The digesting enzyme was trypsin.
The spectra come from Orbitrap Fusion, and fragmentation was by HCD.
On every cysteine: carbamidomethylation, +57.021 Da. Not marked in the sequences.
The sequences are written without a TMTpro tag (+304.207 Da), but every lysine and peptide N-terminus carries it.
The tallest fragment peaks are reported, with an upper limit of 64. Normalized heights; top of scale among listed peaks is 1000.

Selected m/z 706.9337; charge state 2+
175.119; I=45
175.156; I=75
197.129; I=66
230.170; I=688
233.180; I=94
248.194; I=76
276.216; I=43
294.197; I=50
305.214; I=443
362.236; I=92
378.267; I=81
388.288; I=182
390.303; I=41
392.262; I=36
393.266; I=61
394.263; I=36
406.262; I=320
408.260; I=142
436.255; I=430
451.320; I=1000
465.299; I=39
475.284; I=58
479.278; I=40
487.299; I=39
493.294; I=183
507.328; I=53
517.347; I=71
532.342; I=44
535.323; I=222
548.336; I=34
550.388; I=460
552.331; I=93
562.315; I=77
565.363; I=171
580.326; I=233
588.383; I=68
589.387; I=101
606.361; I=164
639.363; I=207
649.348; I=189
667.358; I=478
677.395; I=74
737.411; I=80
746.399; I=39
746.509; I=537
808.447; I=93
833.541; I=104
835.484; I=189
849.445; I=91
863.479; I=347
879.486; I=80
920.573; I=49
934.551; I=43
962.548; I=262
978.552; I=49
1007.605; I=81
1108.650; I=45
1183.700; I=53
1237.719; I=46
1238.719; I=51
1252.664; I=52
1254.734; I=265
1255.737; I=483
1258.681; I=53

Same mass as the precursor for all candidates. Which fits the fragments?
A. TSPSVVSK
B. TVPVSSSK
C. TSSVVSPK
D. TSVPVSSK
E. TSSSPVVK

Pick E, TSSSPVVK. b and y ions that find a matching peak: 6 for A, 4 for B, 8 for C, 6 for D and 12 for E.

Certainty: 0.99
Fragment matches: int. PV = 197.129; cleaved tag = 305.214; a1 = 378.267; b1 = 406.262; y1 = 451.320; a2 = 465.299; b2-H2O = 475.284; b2 = 493.294; y2 = 550.388; a3 = 552.331; b3-H2O = 562.315; b3 = 580.326; a4 = 639.363; b4-H2O = 649.348; b4 = 667.358; b5-H2O = 746.399; y4 = 746.509; y5 = 833.541; a6 = 835.484; b6 = 863.479; y6 = 920.573; a7 = 934.551; b7 = 962.548; y7 = 1007.605